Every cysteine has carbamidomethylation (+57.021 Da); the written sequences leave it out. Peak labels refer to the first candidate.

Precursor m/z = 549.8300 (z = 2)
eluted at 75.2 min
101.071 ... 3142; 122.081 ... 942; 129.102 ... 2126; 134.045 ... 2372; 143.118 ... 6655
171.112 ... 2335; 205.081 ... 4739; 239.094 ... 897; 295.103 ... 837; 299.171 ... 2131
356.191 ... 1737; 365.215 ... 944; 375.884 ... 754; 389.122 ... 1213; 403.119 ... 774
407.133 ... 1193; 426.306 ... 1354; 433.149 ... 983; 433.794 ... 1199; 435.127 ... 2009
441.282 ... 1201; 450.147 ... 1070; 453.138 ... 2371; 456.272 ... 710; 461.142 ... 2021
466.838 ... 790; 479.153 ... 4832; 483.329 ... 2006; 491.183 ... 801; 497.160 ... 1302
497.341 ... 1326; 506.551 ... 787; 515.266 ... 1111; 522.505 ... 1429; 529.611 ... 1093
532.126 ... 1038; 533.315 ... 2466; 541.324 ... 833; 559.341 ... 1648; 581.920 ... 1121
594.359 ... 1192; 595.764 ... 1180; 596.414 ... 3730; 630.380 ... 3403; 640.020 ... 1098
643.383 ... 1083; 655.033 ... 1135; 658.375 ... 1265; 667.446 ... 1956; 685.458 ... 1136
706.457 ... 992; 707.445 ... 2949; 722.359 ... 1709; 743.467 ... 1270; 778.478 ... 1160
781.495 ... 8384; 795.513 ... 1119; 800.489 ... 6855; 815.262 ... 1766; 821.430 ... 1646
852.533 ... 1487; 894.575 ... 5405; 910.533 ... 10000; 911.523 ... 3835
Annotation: y1 = 134.05, y2 = 205.08, y5 = 559.34, y6 = 630.38, y7 = 743.47, y8 = 800.49, b2 = 171.11, b3 = 299.17, b4 = 356.19, b8 = 781.50, b9 = 894.58, y9-H2O = 910.53, y9-NH3 = 911.52, a2 = 143.12, internal LAKL = 426.31, immonium Q = 101.07
Proposed peptide: GIQGLAKLIAD
Probability correct: 0.99
Molecular formula: C49H87N13O15
Theoretical neutral mass: 1097.6445 Da
Mass error: +0.9 ppm
Share of listed intensity explained: 49%
Backbone bonds with an ion: 8 of 10
Measured neutral mass: 1097.645 Da

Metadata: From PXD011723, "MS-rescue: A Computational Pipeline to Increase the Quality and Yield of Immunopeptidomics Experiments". The analysed material came from Homo sapiens. The sample: strain: Jurkat; material: cells; health: T-cell acute lymphoblastic leukemia; treatment: lysis with Triton X-100; dose: 0.113% (w/v); detergent concentration: high relative to critical micelle concentration; extract: HLA class I immunoprecipitation (W6/32); fraction: pooled even fractions. The workflow contained no protease digestion step. Instrument = Orbitrap Fusion Lumos.